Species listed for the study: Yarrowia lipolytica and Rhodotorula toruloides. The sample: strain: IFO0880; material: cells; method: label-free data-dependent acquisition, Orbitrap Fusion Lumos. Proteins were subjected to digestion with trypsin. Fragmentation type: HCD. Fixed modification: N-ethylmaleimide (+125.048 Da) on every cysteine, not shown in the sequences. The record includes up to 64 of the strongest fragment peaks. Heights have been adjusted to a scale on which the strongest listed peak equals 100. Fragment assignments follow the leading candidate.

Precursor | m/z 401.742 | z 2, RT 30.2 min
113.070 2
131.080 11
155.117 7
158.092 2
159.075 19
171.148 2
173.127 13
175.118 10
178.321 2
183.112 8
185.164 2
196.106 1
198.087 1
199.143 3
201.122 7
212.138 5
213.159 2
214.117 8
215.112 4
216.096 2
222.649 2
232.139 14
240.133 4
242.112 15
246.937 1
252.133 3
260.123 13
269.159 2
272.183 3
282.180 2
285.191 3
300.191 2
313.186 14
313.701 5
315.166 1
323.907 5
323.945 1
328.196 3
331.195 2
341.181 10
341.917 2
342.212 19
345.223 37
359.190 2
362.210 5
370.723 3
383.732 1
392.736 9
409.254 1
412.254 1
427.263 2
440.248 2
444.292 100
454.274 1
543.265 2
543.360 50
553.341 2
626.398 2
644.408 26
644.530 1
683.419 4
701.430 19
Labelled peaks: 175.118 -> y1, 232.139 -> y2, 345.223 -> y3, 444.292 -> y4, 222.649 -> y4++, 543.360 -> y5, 272.183 -> y5++, 644.408 -> y6, 701.430 -> y7, 159.075 -> b2, 260.123 -> b3, 359.190 -> b4, 158.092 -> y1-NH3, 215.112 -> y2-NH3, 328.196 -> y3-NH3, 427.263 -> y4-NH3, 626.398 -> y6-H2O, 313.701 -> y6-H2O++, 683.419 -> y7-H2O, 342.212 -> y7-H2O++, 242.112 -> b3-H2O, 341.181 -> b4-H2O, 440.248 -> b5-H2O, 131.080 -> a2, 331.195 -> a4, 392.736 -> precursor-H2O++, 171.148 -> internal-VV-CO, 173.127 -> internal-TV-CO, 183.112 -> internal-TV-H2O, 185.164 -> internal-VL-CO, 199.143 -> internal-VV, 201.122 -> internal-TV, 213.159 -> internal-VL, 282.180 -> internal-TVV-H2O, 300.191 -> internal-TVV
Best match: TGTVVLGR
Estimated confidence: 99%
Mods: none; Chemical formula: C34H63N11O11; Intensity explained: 84%; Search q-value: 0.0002; Observed mass: 801.469 Da; Residues the ladder does not order: none